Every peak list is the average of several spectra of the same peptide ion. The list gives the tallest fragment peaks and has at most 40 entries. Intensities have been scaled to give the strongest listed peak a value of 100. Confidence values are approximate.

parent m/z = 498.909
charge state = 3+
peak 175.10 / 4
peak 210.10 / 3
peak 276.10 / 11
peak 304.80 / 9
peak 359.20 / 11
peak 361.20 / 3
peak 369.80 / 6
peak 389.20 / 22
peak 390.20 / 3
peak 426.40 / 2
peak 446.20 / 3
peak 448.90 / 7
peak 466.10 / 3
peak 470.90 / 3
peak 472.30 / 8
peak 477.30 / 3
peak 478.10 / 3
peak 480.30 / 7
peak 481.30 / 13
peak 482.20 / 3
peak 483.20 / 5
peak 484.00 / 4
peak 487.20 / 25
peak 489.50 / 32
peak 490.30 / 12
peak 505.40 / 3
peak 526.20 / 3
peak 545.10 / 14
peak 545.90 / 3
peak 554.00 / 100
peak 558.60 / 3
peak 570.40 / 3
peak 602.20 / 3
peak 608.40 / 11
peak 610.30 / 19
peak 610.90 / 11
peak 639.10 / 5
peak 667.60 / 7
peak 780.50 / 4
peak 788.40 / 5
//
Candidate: C[+57.0215]DIPISSNPQAHR [0.99]
Mods: carbamidomethylation on C1 | Molecular formula: C61H99N21O21S | Intensity explained: 52% | Cleavages seen: 6 of 12 | Protein: Putative splicing factor C222.18 (SPAC222.18, C6Y4C0) | Protein's organism: Schizosaccharomyces pombe
Assignments: 175.10 (y1); 276.10 (b2); 304.80 (y5++); 361.20 (a3); 389.20 (b3); 390.20 (b3 isotope); 448.90 (y8++); 505.40 (y9++); 545.10 (y10-H2O++); 554.00 (y10++); 608.40 (y5); 610.30 (y11++)

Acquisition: The origin of the sample is Schizosaccharomyces pombe. Fragmented by CID. MS2 resolution: low (0.5 m/z tolerance).